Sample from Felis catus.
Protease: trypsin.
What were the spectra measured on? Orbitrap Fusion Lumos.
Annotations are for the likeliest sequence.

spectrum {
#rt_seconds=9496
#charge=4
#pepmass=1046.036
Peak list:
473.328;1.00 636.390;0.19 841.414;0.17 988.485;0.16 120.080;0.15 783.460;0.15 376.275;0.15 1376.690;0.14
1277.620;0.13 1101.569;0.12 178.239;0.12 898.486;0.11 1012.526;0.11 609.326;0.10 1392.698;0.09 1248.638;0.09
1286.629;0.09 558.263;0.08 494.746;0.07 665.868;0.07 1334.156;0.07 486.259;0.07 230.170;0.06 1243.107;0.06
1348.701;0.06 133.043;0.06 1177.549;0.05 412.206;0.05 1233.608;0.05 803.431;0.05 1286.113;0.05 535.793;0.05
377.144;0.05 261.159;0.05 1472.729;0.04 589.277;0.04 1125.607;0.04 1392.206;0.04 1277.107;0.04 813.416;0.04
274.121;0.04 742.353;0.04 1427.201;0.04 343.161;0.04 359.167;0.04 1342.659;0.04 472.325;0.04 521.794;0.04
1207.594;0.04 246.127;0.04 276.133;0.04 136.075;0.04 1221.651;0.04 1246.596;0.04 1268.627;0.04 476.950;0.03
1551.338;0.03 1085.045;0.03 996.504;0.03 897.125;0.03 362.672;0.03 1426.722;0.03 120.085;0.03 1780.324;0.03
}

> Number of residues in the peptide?
It contains 35 residues.

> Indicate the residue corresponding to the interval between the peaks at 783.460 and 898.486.
Gap of 115.026 observed, consistent with residue mass 115.027 for aspartate (D).

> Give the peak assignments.
376.275 [y(1) +K(+229.16)]; 473.328 [y(2) +P]; 636.390 [y(3) +Y]; 783.460 [y(4) +F]; 898.486 [y(5) +D]; 1012.526 [y(6) +N]; 1125.607 [y(7) +L]; 359.167 [b(3) +RSD]; 558.263 [b(5) +AQ]; 742.353 [b(7) +PS]; 841.414 [b(8) +V]; 988.485 [b(9) +F]; 494.746 [b(9)^2+]; 1101.569 [b(10) +L]; 1248.638 [b(11) +F]; 1376.690 [b(12) +Q]; 1286.113 [b(24)^2+]; 1342.659 [b(25)^2+ +I]; 1392.206 [b(26)^2+ +V]; 362.672 [b(7)-18^2+]; 412.206 [b(8)-18^2+]; 1233.608 [b(23)-18^2+]; 1277.620 [b(24)-17^2+]; 1334.156 [b(25)-17^2+]; 813.416 [a(8)]; 1348.701 [a(12)]; 246.127 [C(+57.02)I-28 internal]; 261.159 [FL internal]; 274.121 [C(+57.02)I internal]; 276.133 [FQ internal]; 343.161 [LND internal]; 377.144 [NDF internal]; 120.080 [Imm-F]; 133.043 [Imm-C(cam)]; 136.075 [Imm-Y]; 230.170 [whole tag]; 1392.698 [b(26)^2+ isotope]

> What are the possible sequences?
{"RSDAQPSVFLFQPSLDELHTGSASIVC(+57.02)ILNDFYPK(+229.16)": 0.99}

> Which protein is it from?
Ig kappa chain (A0A291NH05), residues 133 to 167 (not unique: other genes encoding it, 35).